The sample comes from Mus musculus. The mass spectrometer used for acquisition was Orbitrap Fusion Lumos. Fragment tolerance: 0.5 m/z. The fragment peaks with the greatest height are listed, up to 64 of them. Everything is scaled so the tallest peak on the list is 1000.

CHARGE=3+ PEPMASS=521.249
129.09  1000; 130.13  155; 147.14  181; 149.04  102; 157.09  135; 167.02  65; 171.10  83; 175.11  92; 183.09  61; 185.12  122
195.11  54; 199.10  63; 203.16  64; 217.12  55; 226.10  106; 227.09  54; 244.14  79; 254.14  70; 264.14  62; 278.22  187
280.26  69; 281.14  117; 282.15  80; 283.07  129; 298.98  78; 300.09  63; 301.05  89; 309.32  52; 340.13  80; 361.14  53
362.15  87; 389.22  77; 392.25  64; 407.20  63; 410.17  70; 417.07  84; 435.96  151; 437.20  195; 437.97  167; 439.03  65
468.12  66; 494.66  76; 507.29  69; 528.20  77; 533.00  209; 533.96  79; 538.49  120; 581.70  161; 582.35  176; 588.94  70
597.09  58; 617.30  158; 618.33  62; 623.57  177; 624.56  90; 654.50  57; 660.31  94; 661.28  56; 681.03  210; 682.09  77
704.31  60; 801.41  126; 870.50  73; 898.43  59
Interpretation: GVDKPPS[Phospho]PSPIEMK - secure, 98%
Chemical formula: C65H109N16O24PS | Theoretical neutral mass: 1560.7259 Da | Share of listed intensity explained: 40% | Bond coverage: 8 of 13 | Protein: BCL11 transcription factor A (Bcl11a, Q9QYE3) | Residues: 80-93 | Residues whose order the peaks leave open: G1-V2, D3-K4, P5-S7, P10-I11
Fragment matches:
a2 or y1-H2O	129.09
y1	147.14
b2	157.09
a3	244.14
b3-H2O	254.14
y2	278.22
y3-H2O	389.22
y3	407.20
y8-H3PO4^2+	435.96
y10-H3PO4^2+ or y9^2+	533.00
y10^2+	581.70
y5	617.30
y5 isotope	618.33
y12-H3PO4^2+	654.50
y6	704.31
y7	801.41
y8-H3PO4	870.50